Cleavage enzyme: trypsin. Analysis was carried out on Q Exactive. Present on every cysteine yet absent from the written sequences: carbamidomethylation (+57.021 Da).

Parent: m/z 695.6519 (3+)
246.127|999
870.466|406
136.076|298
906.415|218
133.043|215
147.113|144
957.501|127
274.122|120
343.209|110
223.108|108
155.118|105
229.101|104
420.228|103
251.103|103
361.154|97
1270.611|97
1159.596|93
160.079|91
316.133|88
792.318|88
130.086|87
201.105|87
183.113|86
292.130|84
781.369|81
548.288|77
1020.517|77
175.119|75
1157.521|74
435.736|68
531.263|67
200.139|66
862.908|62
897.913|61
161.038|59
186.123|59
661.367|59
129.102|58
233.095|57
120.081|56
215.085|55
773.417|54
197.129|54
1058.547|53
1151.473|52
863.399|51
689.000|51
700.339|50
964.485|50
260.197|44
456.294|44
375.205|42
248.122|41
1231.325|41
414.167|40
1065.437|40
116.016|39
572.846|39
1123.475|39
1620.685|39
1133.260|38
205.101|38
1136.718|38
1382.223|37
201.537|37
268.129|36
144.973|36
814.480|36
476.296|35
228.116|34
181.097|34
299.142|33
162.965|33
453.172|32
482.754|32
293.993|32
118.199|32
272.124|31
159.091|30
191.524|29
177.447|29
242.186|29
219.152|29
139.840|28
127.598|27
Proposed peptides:
- CLSYYQLDGSNTIQCIK, carrying a sodium ion in place of a proton (+21.982 Da) at an undetermined site (90%)
Fragment annotation: {"y1-H2O": 129.102, "y1-NH3": 130.086, "a1": 133.043, "imm(Y)": 136.076, "y1": 147.113, "int SY-CO": 223.108, "y2-H2O": 242.186, "a2": 246.127, "int SY": 251.103, "y2": 260.197, "b2": 274.122, "int YQ": 292.130, "b3": 361.154, "int SYY": 414.167, "y3": 420.228, "y4-NH3": 531.263, "y4": 548.288, "y5": 661.367, "y13²⁺": 781.369, "y14²⁺": 862.908, "y15-NH3²⁺": 897.913, "y15²⁺": 906.415, "y9": 1020.517, "b8": 1065.437, "y10": 1157.521, "y11": 1270.611}